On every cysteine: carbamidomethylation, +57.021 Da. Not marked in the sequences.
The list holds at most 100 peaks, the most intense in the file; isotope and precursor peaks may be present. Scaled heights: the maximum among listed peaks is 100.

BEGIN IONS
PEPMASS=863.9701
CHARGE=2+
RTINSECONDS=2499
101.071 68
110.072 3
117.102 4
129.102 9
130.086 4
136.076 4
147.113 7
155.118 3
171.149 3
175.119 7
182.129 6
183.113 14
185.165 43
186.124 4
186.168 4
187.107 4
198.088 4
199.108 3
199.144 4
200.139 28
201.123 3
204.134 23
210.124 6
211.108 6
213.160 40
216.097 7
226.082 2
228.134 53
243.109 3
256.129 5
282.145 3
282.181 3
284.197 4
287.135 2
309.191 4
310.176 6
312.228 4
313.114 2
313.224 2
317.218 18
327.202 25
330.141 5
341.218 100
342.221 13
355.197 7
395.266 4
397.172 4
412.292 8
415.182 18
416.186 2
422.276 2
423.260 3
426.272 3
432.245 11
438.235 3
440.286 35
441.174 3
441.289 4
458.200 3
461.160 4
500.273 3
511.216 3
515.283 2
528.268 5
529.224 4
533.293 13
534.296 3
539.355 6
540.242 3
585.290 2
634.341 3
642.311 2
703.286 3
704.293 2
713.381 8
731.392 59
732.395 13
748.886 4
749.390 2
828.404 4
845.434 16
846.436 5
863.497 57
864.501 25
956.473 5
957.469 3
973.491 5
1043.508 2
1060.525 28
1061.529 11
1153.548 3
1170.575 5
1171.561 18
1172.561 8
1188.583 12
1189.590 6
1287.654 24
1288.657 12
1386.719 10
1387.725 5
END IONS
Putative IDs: {"LVQVVQSQNPTTDLGK": 0.99}
PTMs: none
Molecular formula: C74H127N21O26
Monoisotopic mass: 1725.9261 Da
Error: -0.3 ppm
Backbone bonds with an ion: 14 of 15
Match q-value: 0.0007
Neutral mass: 1725.926 Da
Peptide ends: one end was not made by the enzyme
Order not shown by the fragments: L1-V2
Assignments:
m/z 147.11: y1 +K
m/z 204.13: y2 +G
m/z 317.22: y3 +L
m/z 432.25: y4 +D
m/z 533.29: y5 +T
m/z 634.34: y6 +T
m/z 731.39: y7 +P
m/z 845.43: y8 +N
m/z 973.49: y9 +Q
m/z 1060.53: y10 +S
m/z 1188.58: y11 +Q
m/z 1287.65: y12 +V
m/z 1386.72: y13 +V
m/z 213.16: b2 +LV
m/z 341.22: b3 +Q
m/z 440.29: b4 +V
m/z 539.36: b5 +V
m/z 129.10: y1-H2O
m/z 130.09: y1-NH3
m/z 186.12: y2-H2O
m/z 187.11: y2-NH3
m/z 515.28: y5-H2O
m/z 713.38: y7-H2O
m/z 828.40: y8-NH3
m/z 956.47: y9-NH3
m/z 1043.51: y10-NH3
m/z 1170.58: y11-H2O
m/z 1171.56: y11-NH3
m/z 748.89: y14-H2O 2+
m/z 422.28: b4-H2O
m/z 423.26: b4-NH3
m/z 185.17: a2
m/z 313.22: a3
m/z 412.29: a4
m/z 171.15: int VV-CO
m/z 198.09: int QS-H2O
m/z 199.11: int PT
m/z 199.14: int VV
m/z 200.14: int VQ-CO
m/z 216.10: int QS
m/z 228.13: int VQ
m/z 243.11: int QN
m/z 327.20: int VQV
m/z 330.14: int SQN
m/z 415.18: int PTTD
m/z 426.27: int VQVV
m/z 458.20: int QSQN
m/z 528.27: int PTTDL
m/z 585.29: int PTTDLG
m/z 101.07: immonium Q
m/z 186.17: a2 isotope
m/z 342.22: b3 isotope
m/z 416.19: int PTTD isotope
m/z 441.29: b4 isotope
m/z 534.30: y5 isotope
m/z 732.40: y7 isotope
m/z 749.39: y14-H2O 2+ isotope
m/z 846.44: y8 isotope
m/z 957.47: y9-NH3 isotope
m/z 1061.53: y10 isotope
m/z 1172.56: y11-NH3 isotope
m/z 1189.59: y11 isotope
m/z 1288.66: y12 isotope
m/z 1387.73: y13 isotope

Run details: The sample is from Synechococcus elongatus PCC 7942 = FACHB-805. Isolated thylakoid membranes digested in-solution with trypsin (Rapigest, ammonium bicarbonate), C18 StageTip desalting; nanoLC-MS/MS on a Q Exactive in data-dependent top-10 mode; label-free quantification in Progenesis QI. Conditions of this sample: strain: PCC 7942; material: isolated thylakoid membranes; genotype: wild type; medium: BG11; treatment: growth light (40 µmol photons m-2 s-1); time: 14 days. The sample was digested using trypsin. Measured on Q Exactive.